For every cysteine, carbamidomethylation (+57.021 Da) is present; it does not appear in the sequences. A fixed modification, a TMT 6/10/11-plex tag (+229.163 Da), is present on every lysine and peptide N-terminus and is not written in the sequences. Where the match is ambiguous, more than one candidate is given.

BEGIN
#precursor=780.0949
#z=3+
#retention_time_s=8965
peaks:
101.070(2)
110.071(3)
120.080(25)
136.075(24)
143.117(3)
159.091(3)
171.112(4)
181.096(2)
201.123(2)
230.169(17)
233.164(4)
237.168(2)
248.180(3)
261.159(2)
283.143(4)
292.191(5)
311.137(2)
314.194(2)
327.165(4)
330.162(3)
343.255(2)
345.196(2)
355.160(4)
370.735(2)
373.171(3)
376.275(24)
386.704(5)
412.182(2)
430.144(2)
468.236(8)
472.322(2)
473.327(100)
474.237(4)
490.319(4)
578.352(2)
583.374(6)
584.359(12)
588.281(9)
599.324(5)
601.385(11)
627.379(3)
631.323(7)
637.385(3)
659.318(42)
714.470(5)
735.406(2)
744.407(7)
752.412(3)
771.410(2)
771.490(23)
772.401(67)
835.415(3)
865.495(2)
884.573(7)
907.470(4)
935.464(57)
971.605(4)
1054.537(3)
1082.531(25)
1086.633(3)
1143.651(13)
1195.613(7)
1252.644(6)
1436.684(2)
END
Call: DENAIYFLGN[Deamidated]SLGLQPK 99%
Modified residues: deamidation on N10
Calculated mass: 2337.2622 Da
Mass error: +0.3 ppm
Intensity explained: 87%
Cleavages seen: 16 of 16
Source protein: Kynureninase (KYNU, A0ABI7Z8V6)
Species: Felis catus
Precursor neutral mass: 2337.263 Da
Order not fixed by the main ion series: none
Peaks accounted for:
y1	376.275
y2	473.327
y2^2	237.168
y3	601.385
y4	714.470
y5	771.490
y6	884.573
y7	971.605
y8	1086.633
y9	1143.651
b1	345.196
b2	474.237
b3	588.281
b4	659.318
b5	772.401
b6	935.464
b7	1082.531
b8	1195.613
b9	1252.644
y3-H2O	583.374
y3-NH3	584.359
b11-H2O	1436.684
a4	631.323
a5	744.407
a6	907.470
a7	1054.537
int. LG-CO	143.117
int. LG	171.112
int. SL	201.123
int. FL-CO	233.164
int. FL	261.159
int. YF-CO	283.143
int. YF	311.137
int. LGN[Deamidated]S	373.171
imm. Q	101.070
imm. F	120.080
imm. Y	136.075
intact tag	230.169

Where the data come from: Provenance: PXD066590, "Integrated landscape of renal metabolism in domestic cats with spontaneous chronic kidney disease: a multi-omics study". Sample source (organism): Felis catus. Conditions of this sample: material: kidney cortex. Protein cleavage by trypsin. MS instrument: Orbitrap Fusion Lumos.